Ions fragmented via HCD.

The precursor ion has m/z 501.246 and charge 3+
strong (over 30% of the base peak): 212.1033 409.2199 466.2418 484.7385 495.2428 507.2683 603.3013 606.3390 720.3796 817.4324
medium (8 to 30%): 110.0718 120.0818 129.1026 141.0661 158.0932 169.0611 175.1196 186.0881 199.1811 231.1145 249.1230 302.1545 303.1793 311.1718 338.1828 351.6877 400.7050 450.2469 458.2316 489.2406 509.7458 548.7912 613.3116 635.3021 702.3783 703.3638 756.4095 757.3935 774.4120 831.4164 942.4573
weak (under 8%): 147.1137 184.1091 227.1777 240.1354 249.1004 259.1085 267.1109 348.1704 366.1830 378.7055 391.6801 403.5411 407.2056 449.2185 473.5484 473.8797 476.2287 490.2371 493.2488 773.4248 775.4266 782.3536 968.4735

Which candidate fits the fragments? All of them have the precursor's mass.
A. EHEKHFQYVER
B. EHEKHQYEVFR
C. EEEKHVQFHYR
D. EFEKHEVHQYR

Which one? D, EFEKHEVHQYR. b and y ions matched: 2 for A, 2 for B, 2 for C and 12 for D.

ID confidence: 0.99
What each peak is: 110.0718 (immonium H), 120.0818 (immonium F), 158.0932 (y1-NH3), 175.1196 (y1), 249.1230 (a2), 259.1085 (b2-H2O), 302.1545 (y4++), 338.1828 (y2), 351.6877 (y5++), 391.6801 (b6-H2O++), 407.2056 (y6-H2O++), 449.2185 (y3-NH3), 458.2316 (y10+++), 466.2418 (y3), 476.2287 (y7-NH3++), 484.7385 (y7++), 495.2428 (p-H2O+++), 509.7458 (b8-H2O++), 548.7912 (y8++), 603.3013 (y4), 613.3116 (y9++), 702.3783 (y5), 782.3536 (b6-H2O), 831.4164 (y6), 968.4735 (y7)
Probably co-isolated: ANPNVGFQR, charge 2, m/z 501.76; its peaks: 186.0881 (b2), 303.1793 (y2), 450.2469 (y3), 507.2683 (y4), 606.3390 (y5), 720.3796 (y6), 817.4324 (y7)